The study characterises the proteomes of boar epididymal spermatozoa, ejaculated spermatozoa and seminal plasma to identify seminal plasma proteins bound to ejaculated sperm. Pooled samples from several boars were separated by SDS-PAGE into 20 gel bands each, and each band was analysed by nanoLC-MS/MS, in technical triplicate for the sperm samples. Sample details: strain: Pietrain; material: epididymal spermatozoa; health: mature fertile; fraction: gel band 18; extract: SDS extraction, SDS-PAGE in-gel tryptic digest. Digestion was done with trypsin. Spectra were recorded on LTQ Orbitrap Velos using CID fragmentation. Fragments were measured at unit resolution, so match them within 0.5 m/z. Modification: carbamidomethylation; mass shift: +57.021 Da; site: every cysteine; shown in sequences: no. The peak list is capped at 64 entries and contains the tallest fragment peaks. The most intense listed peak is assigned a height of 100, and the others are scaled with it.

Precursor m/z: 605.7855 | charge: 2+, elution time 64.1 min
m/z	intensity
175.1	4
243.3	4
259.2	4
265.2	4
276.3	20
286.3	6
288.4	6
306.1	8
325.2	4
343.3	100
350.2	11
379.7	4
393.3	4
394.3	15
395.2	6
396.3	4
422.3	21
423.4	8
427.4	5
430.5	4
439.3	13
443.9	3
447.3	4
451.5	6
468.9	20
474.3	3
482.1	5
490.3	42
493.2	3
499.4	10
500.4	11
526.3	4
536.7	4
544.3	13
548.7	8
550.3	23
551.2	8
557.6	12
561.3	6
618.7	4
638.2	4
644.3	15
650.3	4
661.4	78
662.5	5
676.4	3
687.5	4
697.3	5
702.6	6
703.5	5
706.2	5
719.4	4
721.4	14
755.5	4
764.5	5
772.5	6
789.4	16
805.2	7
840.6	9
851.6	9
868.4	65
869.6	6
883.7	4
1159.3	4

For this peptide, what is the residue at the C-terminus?
It is arginine (R).

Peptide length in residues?
It has 10 residues.

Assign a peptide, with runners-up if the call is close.
[Gln->pyro-Glu]-QYFQGNFPAR
Match confidence: confident, 99%
Lower-ranked matches: none in contention

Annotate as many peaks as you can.
mz,ion
175.1,y1+
325.2,y3-H2O+
343.3,y3+
394.3,a3+
422.3,b3+
423.4,b3+ iso1
468.9,y8++
490.3,y4+
550.3,b4+
551.2,b4+ iso1
644.3,y6-NH3+
661.4,y6+
662.5,y6+ iso1
721.4,b6+
772.5,y7-NH3+
789.4,y7+
868.4,b7+
869.6,b7+ iso1